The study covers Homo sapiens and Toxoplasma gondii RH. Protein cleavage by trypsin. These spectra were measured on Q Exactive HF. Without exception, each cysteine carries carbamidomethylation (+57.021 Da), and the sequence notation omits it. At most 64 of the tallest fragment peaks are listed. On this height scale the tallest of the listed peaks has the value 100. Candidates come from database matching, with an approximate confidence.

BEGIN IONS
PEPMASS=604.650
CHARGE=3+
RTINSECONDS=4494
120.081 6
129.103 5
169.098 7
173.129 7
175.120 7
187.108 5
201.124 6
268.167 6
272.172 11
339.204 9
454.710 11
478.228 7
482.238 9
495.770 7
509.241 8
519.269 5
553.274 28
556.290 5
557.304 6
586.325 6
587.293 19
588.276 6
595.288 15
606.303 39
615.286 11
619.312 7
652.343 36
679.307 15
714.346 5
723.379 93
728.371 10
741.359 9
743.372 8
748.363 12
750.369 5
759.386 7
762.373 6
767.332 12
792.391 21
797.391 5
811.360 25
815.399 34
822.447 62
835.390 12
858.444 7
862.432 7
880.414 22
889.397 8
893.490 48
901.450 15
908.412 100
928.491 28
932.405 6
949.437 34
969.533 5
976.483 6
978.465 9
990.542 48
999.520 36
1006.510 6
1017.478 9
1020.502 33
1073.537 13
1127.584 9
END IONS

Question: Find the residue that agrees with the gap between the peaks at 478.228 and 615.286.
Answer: The gap is 137.058, which matches histidine (H), residue mass 137.059.

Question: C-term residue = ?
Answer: Arginine [R].

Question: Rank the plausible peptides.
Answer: SILAGDQQALSLHSESR (confidence 99%)

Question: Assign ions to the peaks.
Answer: 173.129 (a2); 175.120 (y1); 201.124 (b2); 478.228 (y4); 615.286 (y5); 619.312 (y11-18^2); 714.346 (y13^2); 728.371 (y6); 741.359 (y14-17^2); 797.391 (y7-18); 815.399 (y7); 928.491 (y8); 999.520 (y9); 1127.584 (y10)
Probably mixed in: FAPAVAVAGYSR [z=2] - 482.238 (y4); 553.274 (y5); 652.343 (y6); 723.379 (y7); 822.447 (y8); 893.490 (y9); 990.542 (y10)